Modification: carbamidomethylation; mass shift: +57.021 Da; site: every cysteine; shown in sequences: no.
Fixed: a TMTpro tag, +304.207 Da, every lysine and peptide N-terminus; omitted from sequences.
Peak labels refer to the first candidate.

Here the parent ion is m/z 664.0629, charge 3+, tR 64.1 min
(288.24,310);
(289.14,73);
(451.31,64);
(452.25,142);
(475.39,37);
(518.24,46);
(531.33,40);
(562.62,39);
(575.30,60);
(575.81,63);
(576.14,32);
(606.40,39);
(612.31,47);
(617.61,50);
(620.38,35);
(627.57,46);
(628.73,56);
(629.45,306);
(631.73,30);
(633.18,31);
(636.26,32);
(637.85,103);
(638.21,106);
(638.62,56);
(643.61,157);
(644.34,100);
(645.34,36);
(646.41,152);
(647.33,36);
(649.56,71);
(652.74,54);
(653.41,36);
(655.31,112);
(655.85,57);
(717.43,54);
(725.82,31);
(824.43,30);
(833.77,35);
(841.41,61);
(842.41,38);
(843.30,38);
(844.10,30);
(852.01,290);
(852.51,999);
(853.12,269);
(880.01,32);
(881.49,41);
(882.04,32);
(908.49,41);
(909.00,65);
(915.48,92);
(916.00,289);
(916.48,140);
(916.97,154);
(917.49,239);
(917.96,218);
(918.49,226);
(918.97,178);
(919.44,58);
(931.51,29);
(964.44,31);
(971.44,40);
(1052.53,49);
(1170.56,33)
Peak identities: y2 +LR (288.24); y7 (841.41); y8(2+) +K (637.85); b2 +AV (475.39); b4 +IE (717.43); b10(2+) (852.01); b11(2+) +L (908.49); y7 isotope (842.41)
Possible identities: {"AVIEKPFGHDLR": 0.90}
Formula: C79[13C]14H150N20[15N]4O23; Precursor error: +0.6 ppm; Explained intensity: 14%; Source protein: Glucose-6-phosphate 1-dehydrogenase (zwf, A0A291Q587); Taxon: Streptomyces formicae; Neutral mass: 1989.167 Da

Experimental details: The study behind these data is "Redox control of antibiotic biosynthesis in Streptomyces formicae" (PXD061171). Source organism: Streptomyces formicae. Conditions of this sample: material: whole-cell biomass; medium: SFM agar; time: 5 days growth. Protein digestion was performed with trypsin. Run on Orbitrap Eclipse, fragmented with CID. The fragment scans are low resolution (about ±0.5 m/z).